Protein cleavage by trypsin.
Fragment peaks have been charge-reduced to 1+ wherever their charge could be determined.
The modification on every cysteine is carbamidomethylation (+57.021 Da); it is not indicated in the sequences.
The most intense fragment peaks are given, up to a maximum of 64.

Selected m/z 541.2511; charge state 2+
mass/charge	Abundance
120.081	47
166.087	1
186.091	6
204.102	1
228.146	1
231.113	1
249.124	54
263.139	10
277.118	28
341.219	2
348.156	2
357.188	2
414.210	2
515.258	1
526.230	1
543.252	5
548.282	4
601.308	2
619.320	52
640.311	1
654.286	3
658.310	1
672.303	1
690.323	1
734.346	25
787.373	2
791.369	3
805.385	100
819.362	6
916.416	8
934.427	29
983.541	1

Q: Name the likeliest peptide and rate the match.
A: FEADAREPF (prob. 0.99)

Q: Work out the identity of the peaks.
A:
166.087 y1
263.139 y2
548.282 y4
619.320 y5
734.346 y6
805.385 y7
934.427 y8
277.118 b2
348.156 b3
690.323 b6
819.362 b7
916.416 b8
601.308 y5-H2O
787.373 y7-H2O
249.124 a2
791.369 a7
228.146 int AR
357.188 int ARE
414.210 int ADAR
120.081 imm(F)

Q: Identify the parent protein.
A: Asparagine synthetase [glutamine-hydrolyzing] (SFRICE_007934, A0A2H1V6T3, Spodoptera frugiperda), residues 40 to 48; the same sequence is also encoded elsewhere (other genes: 2).

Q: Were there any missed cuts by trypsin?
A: Missed cleavage count: 1; located after R6.